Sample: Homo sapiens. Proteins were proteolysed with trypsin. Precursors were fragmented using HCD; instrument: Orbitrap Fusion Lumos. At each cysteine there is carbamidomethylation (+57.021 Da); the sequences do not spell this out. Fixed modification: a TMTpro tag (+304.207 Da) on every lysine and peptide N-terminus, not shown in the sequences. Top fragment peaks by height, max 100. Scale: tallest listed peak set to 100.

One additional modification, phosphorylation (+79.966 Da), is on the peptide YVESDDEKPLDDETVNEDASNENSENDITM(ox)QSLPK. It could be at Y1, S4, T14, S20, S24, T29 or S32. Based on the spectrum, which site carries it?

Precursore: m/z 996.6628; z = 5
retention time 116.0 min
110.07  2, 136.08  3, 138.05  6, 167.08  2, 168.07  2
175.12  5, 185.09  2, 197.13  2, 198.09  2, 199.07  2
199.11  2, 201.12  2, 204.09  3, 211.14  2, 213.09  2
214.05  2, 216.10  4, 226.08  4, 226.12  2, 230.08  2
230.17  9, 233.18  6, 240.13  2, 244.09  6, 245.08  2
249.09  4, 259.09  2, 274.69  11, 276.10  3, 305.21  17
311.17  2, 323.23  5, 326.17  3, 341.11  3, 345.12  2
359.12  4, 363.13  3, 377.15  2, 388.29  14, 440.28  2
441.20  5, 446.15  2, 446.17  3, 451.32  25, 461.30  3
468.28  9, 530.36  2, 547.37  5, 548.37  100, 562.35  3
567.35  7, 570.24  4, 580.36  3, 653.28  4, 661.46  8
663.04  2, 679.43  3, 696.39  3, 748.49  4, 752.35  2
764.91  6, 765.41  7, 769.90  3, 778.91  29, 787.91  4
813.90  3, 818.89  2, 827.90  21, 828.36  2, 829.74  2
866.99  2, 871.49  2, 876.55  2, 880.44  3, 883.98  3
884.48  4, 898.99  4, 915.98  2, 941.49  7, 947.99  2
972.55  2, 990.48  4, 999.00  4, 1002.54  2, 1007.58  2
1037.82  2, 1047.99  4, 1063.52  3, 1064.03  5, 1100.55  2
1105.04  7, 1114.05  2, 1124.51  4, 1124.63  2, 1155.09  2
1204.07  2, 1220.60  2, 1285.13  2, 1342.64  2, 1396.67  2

The peptide is YVES(ph)DDEKPLDDETVNEDASNENSENDITM(ox)QSLPK; the site is S4. The signal assigned to b1 at 468.28, b2 at 567.35 and b3 at 696.39 is compatible with S4 and not with Y1. Ion(s) b8²⁺ at 827.90, b11²⁺ at 990.48 and b12²⁺ at 1047.99: match for S4, no match for T14. It is S4, and not S20, that fits b8²⁺ at 827.90, b11²⁺ at 990.48 and b12²⁺ at 1047.99.

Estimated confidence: 99%
Peak annotations:
y2 548.37
b8-H3PO4²⁺ 778.91
y1 451.32
b8²⁺ 827.90
cleaved tag 305.21
y2²⁺ 274.69
b1 468.28
y3 661.46
b4-H3PO4 765.41
b2 567.35
b11-H3PO4²⁺ 941.49
int(NE) 244.09
int(PLDD) 441.20
b13-H3PO4²⁺ isotope 1064.03
y4 748.49
b11²⁺ 990.48
int(NE-H2O) 226.08
b10-H3PO4²⁺ isotope 884.48
int(PLDDE) 570.24
int(NED) 359.12
b12-H3PO4²⁺ 999.00
int(TM(ox)) 249.09
b7-H3PO4 1124.51
b12²⁺ 1047.99
int(QS) 216.10
b10-H3PO4²⁺ 883.98
int(PLD) 326.17
b3 696.39
int(M(ox)Q) 276.10
int(EK) 562.35
b5-H3PO4 880.44
int(M(ox)QS) 363.13
immonium Y 136.08
int(NED-H2O) 341.11
b13-H3PO4²⁺ 1063.52
y5 876.55
int(QS-H2O) 198.09
b8-H2O²⁺ 818.89
a1 440.28
b17-H3PO4²⁺ 1285.13
b14-H3PO4²⁺ 1114.05
b18-H3PO4²⁺ 1342.64
int(M(ox)QS-H2O) 345.12
y7 1124.63
int(PL) 211.14
int(ND) 230.08
int(DE) 245.08
int(TV) 201.12
b16-H3PO4²⁺ 1220.60
b15-NH3²⁺ 1204.07
int(TM(ox)Q) 377.15
int(SEND) 446.15
y2-H2O 530.36